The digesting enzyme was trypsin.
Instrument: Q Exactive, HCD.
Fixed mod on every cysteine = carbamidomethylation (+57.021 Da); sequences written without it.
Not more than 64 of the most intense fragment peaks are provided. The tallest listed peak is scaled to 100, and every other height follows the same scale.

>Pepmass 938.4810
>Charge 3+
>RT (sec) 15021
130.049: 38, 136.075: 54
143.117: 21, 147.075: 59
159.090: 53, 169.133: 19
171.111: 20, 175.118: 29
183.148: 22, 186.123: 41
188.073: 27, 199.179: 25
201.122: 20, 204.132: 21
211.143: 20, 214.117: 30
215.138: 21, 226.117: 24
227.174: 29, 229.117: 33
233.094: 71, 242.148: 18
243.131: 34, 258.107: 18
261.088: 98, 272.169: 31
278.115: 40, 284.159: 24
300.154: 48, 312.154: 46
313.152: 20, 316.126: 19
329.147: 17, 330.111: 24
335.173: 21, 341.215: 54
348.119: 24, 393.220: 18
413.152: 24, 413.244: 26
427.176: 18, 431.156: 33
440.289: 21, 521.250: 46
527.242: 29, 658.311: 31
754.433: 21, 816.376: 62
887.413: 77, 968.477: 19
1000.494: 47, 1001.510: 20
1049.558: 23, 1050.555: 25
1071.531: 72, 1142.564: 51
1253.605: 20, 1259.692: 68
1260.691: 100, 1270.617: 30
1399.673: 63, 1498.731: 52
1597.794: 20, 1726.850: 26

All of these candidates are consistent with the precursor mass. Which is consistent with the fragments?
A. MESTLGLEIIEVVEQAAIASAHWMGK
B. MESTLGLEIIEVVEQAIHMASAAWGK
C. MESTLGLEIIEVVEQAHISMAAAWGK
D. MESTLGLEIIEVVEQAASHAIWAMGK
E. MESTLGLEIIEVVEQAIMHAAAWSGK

Option A, MESTLGLEIIEVVEQAAIASAHWMGK.

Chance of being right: 0.99
Matched peaks: y2 at 204.132 | y3 at 335.173 | y4 at 521.250 | y5 at 658.311 | y7 at 816.376 | y8 at 887.413 | y9 at 1000.494 | y10 at 1071.531 | y11 at 1142.564 | y12 at 1270.617 | y13 at 1399.673 | y14 at 1498.731 | y15 at 1597.794 | y16 at 1726.850 | b2 at 261.088 | b3 at 348.119 | y2-H2O at 186.123 | y12-NH3 at 1253.605 | b3-H2O at 330.111 | b4-H2O at 431.156 | a2 at 233.094 | int. LG-CO at 143.117 | int. LG at 171.111 | int. II-CO at 199.179 | int. EV-CO at 201.122 | int. TL at 215.138 | int. II at 227.174 | int. EV at 229.117 | int. LE at 243.131 | int. EQ at 258.107 | int. GLE at 300.154 | imm(W) at 159.090